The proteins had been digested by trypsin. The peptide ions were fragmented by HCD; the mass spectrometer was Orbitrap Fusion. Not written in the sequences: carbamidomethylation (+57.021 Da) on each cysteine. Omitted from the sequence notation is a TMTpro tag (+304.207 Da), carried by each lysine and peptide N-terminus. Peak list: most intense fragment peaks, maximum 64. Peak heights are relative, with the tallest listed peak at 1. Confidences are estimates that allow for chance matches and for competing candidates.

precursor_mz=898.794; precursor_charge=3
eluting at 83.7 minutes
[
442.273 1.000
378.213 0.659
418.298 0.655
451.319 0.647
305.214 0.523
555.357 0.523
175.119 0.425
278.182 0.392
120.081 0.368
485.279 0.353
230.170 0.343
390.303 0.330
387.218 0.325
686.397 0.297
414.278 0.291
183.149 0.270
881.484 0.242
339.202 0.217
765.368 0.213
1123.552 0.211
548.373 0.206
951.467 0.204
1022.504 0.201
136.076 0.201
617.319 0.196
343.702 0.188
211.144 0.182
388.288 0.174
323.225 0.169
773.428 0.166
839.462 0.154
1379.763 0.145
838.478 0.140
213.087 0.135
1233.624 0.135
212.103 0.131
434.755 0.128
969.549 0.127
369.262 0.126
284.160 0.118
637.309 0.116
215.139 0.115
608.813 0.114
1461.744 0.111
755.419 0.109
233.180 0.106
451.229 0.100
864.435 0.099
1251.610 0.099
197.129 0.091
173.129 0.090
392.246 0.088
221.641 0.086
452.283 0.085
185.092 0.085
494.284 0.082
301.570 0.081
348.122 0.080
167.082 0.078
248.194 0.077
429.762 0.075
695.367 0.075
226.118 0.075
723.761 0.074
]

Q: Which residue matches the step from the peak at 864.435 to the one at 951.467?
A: They sit 87.032 apart, and that matches serine (S) (residue mass 87.032).

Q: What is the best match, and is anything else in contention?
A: HLMSLTMDPLQTASVQWFER, 0.99

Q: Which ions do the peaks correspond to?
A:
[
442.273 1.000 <b1>
378.213 0.659 <b4-H2O++>
418.298 0.655 <none>
451.319 0.647 <none>
305.214 0.523 <tag ion>
555.357 0.523 <b2>
175.119 0.425 <y1>
278.182 0.392 <b2++>
120.081 0.368 <immonium F>
485.279 0.353 <b6-H2O++>
230.170 0.343 <none>
390.303 0.330 <none>
387.218 0.325 <b4++>
686.397 0.297 <b3>
414.278 0.291 <a1>
183.149 0.270 <internal PL-CO>
881.484 0.242 <none>
339.202 0.217 <internal PLQ>
765.368 0.213 <y5>
1123.552 0.211 <y9>
548.373 0.206 <none>
951.467 0.204 <y7>
1022.504 0.201 <y8>
136.076 0.201 <none>
617.319 0.196 <b8++>
343.702 0.188 <b3++>
211.144 0.182 <internal PL>
388.288 0.174 <none>
323.225 0.169 <none>
773.428 0.166 <b4>
839.462 0.154 <none>
1379.763 0.145 <none>
838.478 0.140 <none>
213.087 0.135 <internal DP>
1233.624 0.135 <b8>
212.103 0.131 <none>
434.755 0.128 <b5-H2O++>
969.549 0.127 <b6-H2O>
369.262 0.126 <none>
284.160 0.118 <none>
637.309 0.116 <y4>
215.139 0.115 <internal LT>
608.813 0.114 <none>
1461.744 0.111 <y12>
755.419 0.109 <b4-H2O>
233.180 0.106 <none>
451.229 0.100 <y3>
864.435 0.099 <y6>
1251.610 0.099 <y10>
197.129 0.091 <internal LT-H2O>
173.129 0.090 <none>
392.246 0.088 <none>
221.641 0.086 <b1++>
452.283 0.085 <none>
185.092 0.085 <internal DP-CO>
494.284 0.082 <b6++>
301.570 0.081 <none>
348.122 0.080 <internal TMD>
167.082 0.078 <none>
248.194 0.077 <none>
429.762 0.075 <none>
695.367 0.075 <none>
226.118 0.075 <y3++>
723.761 0.074 <none>
]

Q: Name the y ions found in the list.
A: y1, y3, y4, y5, y6, y7, y8, y9, y10 and y12.

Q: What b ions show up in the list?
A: b1, b2, b3, b4, b6 and b8.